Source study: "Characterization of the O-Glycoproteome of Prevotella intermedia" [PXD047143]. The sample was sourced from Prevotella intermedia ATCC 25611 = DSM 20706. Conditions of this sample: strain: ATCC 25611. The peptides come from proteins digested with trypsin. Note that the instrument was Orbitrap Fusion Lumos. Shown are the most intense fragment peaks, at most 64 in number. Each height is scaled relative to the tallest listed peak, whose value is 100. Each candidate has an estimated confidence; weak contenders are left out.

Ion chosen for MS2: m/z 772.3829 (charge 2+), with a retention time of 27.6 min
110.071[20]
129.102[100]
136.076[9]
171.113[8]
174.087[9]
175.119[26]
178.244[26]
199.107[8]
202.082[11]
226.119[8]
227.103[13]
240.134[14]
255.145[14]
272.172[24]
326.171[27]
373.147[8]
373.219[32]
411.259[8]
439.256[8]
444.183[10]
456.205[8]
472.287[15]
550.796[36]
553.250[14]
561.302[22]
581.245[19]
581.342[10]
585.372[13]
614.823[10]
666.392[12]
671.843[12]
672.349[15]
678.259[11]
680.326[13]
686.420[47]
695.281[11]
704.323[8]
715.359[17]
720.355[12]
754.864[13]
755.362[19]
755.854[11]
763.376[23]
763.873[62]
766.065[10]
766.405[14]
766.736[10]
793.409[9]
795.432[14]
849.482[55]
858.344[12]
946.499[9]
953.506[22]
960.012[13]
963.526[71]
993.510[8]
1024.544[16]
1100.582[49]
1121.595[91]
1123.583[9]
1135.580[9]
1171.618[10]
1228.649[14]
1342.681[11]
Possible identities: no confident match
Observed mass: 1542.751 Da